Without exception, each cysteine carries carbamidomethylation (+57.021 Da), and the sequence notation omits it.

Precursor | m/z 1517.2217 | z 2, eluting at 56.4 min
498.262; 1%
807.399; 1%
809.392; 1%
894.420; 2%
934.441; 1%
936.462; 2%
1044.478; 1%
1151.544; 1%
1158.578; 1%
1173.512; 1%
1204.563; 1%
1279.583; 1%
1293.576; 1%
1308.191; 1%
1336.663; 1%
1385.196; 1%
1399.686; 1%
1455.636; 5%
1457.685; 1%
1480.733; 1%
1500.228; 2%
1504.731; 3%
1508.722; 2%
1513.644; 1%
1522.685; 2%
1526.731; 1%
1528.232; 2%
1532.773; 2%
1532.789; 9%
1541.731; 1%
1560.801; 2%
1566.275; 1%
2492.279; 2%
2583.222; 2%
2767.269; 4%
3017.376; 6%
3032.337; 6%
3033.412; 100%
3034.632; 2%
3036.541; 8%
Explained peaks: y4 498.262 | y9 1173.512 | y12 1455.636 | y24 2583.222 | b8 807.399 | b9 894.420 | b11 1151.544 | b12-H2O 1204.563 | b16-H2O 1560.801 | parent-NH3++ 1508.722
Candidates, best first:
#1 VTSYGADISWAALGSVPANGYEYYYSTK	probable
Calculated monoisotopic mass: 3032.4080 Da; Mass error: +6.9 ppm; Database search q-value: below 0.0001; Source protein: T9SS C-terminal target domain-containing protein (D1632_13480, A0A3M7L7M7); Protein positions: 521-548; Protein's organism: Chryseobacterium nematophagum; Measured neutral mass: 3032.429 Da; Order not shown by the fragments: V1-Y4, G5-I8, W10-A11, A12-V16, P17-N19, G20-Y24, Y25-K28

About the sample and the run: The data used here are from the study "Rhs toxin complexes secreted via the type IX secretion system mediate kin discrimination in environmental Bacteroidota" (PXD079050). Organism: Chryseobacterium nematophagum. Digestion was done with trypsin. Run on timsTOF HT.